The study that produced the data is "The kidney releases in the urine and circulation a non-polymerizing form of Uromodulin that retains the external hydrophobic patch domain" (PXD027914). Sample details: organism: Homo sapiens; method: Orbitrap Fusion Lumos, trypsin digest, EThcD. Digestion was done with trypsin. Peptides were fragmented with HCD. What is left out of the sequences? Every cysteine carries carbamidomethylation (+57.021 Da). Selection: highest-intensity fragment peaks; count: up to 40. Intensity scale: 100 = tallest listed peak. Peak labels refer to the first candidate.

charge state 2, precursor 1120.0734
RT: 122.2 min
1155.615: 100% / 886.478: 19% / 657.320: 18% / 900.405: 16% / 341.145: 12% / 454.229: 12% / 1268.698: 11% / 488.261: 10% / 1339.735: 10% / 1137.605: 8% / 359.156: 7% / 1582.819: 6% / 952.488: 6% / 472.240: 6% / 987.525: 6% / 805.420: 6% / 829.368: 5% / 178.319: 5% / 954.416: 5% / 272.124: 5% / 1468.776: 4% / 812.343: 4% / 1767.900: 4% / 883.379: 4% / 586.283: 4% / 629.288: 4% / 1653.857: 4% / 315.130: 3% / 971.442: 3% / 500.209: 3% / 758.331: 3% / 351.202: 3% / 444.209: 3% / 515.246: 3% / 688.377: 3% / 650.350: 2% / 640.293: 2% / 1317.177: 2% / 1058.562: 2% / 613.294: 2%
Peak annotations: b2 at 272.124, int ANE at 315.130, b3-H2O at 341.145, y3 at 351.202, b3 at 359.156, int ESLN at 444.209, b4-H2O at 454.229, b4 at 472.240, y4 at 488.261, b5 at 586.283, b6-NH3 at 640.293, b6 at 657.320, y6 at 688.377, b8-NH3 at 883.379, y8 at 886.478, b8 at 900.405, b9-NH3 at 954.416, b9 at 971.442, y9 at 987.525, y10 at 1058.562, y11-H2O at 1137.605, y11 at 1155.615, y12 at 1268.698, y13 at 1339.735, y14 at 1468.776, y15 at 1582.819, y16 at 1653.857, y17 at 1767.900
Peptide candidates:
1) [Carbamyl]-VESLNANEAIPATPTSIHFGK 0.80
Observed mass: 2238.132 Da